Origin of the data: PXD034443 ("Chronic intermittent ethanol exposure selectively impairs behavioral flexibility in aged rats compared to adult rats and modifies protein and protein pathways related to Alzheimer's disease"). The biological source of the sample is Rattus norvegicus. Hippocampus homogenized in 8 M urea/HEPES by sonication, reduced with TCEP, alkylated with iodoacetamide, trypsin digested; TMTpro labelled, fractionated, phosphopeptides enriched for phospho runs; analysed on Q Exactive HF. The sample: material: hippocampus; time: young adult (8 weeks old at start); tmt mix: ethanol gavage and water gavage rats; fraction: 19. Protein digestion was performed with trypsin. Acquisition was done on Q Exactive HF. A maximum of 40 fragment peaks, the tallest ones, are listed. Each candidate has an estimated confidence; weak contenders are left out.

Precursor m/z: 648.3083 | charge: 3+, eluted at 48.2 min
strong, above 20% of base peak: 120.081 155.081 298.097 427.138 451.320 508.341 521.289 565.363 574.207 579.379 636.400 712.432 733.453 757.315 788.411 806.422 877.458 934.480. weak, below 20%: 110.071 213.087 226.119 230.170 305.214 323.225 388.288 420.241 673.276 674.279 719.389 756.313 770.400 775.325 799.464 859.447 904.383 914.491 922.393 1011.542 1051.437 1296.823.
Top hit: C[+57.0215]HEFVTFEC[+57.0215]PGAGK[+304.2071]
How sure: high
Matched intensity: 52%
Bond coverage: 9 of 13
Source protein: Protein kinase C gamma type (Prkcg, P63319)
Taxon: Rattus norvegicus
Precursor neutral mass: 1941.903 Da
Order not shown by the fragments: C1-H2, T6-C9
Annotation: y5+ = 733.453, y2+ = 508.341, y4+ = 636.400, y1+ = 451.320, imm F = 120.081, y3+ = 579.379, b3+ = 427.138, b4+ = 574.207, int(PG) = 155.081, b2+ = 298.097, imm H = 110.071, intact tag = 305.214, b5+ = 673.276, b6-H2O+ = 756.313, int(PGA) = 226.119